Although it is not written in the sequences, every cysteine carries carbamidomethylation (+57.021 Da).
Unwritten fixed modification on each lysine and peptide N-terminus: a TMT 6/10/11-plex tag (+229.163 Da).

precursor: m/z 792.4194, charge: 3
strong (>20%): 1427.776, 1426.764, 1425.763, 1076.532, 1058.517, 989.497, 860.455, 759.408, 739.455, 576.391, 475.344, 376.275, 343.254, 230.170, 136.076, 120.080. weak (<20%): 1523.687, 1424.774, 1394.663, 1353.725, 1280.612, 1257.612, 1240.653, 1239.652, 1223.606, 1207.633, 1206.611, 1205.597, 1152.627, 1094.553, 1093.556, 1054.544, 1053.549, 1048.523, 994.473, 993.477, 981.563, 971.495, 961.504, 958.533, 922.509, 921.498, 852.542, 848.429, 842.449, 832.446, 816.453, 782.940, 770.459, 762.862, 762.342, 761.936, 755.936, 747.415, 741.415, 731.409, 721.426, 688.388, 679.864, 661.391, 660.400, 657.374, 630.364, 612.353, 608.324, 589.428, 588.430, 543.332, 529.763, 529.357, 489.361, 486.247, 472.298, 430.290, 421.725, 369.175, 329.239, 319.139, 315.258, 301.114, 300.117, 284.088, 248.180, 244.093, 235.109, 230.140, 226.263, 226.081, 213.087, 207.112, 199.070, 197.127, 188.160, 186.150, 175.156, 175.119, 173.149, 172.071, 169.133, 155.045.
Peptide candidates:
1. LEASETESFGNEIYTVK (very high)
Chemical formula: C100[13C]8H169N21[15N]2O36
Calculated mass: 2374.2310 Da
Explained intensity: 61%
Protein match: mRNA cap guanine-N(7) methyltransferase (RNMT, O43148)
Measured neutral mass: 2374.236 Da
Assignments:
376.275: y1
475.344: y2
576.391: y3
739.455: y4
852.542: y5
343.254: b1
472.298: b2
543.332: b3
630.364: b4
759.408: b5
860.455: b6
989.497: b7
1076.532: b8
1223.606: b9
1280.612: b10
1394.663: b11
1523.687: b12
612.353: b4-H2O
842.449: b6-H2O
971.495: b7-H2O
1058.517: b8-H2O
1205.597: b9-H2O
315.258: a1
731.409: a5
961.504: a7
172.071: internal GN
207.112: internal SF-CO
226.081: internal NE-H2O
235.109: internal SF
244.093: internal NE
301.114: internal GNE
319.139: internal FGN
120.080: imm. F
136.076: imm. Y
230.170: cleaved tag
1206.611: b9-H2O isotope

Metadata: Biological source: Homo sapiens. Conditions of this sample: strain: SaOS-2; material: osteosarcoma cells; tmt mix: MST4 overexpression and empty vector control, three replicates each. Cleaved with trypsin. These are HCD spectra acquired on Orbitrap Fusion.